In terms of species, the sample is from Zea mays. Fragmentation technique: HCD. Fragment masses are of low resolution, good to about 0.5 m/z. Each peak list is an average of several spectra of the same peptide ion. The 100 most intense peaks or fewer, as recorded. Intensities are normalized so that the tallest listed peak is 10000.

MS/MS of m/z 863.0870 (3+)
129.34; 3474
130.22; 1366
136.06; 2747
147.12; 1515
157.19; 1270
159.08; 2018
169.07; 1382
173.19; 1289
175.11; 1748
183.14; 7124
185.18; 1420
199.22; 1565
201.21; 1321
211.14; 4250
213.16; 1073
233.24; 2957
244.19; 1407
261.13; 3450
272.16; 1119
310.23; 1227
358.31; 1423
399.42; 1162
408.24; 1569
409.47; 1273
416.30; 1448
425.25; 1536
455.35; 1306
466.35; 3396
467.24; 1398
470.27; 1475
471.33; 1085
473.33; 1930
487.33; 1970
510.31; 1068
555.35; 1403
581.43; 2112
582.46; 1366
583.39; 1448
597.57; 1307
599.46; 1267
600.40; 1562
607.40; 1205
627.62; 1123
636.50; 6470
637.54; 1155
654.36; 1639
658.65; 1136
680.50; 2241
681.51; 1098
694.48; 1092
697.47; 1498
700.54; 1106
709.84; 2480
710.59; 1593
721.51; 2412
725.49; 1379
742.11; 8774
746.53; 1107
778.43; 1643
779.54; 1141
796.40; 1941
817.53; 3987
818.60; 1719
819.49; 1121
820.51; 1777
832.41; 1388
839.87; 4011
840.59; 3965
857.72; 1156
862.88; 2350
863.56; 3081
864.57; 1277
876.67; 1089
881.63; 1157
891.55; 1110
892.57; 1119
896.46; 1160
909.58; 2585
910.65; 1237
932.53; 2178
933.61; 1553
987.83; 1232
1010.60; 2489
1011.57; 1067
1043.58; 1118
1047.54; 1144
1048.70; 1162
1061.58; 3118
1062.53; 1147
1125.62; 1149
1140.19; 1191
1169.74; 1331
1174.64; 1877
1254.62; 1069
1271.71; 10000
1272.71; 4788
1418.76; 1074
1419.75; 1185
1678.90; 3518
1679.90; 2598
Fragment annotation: 175.11 y1 +R | 466.35 y4 +AYG | 581.43 y5 +D | 680.50 y6 +V | 817.53 y7 +H | 932.53 y8 +D | 1061.58 y9 +E | 1174.64 y10 +I | 1271.71 y11 +P | 636.50 y11 2+ | 1418.76 y12 +F | 1678.90 y14 +PY | 839.87 y14 2+ | 896.46 y15 2+ +L | 211.14 b2 +PI | 310.23 b3 +V | 425.25 b4 +N(deam) | 725.49 b7 +GNE | 796.40 b8 +A | 909.58 b9 +L | 1169.74 b11 +PY | 157.19 y1-H2O | 1043.58 y9-H2O | 778.43 b8-H2O | 891.55 b9-H2O | 892.57 b9-NH3 | 183.14 a2 | 136.06 imm Y | 467.24 y4 isotope | 681.51 y6 isotope | 818.60 y7 isotope | 910.65 b9 isotope | 933.61 y8 isotope | 1062.53 y9 isotope | 1272.71 y11 isotope | 1419.75 y12 isotope | 1679.90 y14 isotope
Peptide call: PIVN(deam)GNEALPYFPIEDHVDAYGR
Chance of being right: 98%
PTMs: deamidation on N4; Formula: C118H171N29O37; Calculated mass: 2586.2391 Da; Backbone bonds with an ion: 16 of 22; Order not shown by the fragments: P1-I2, G5-E7, P10-Y11, A20-G22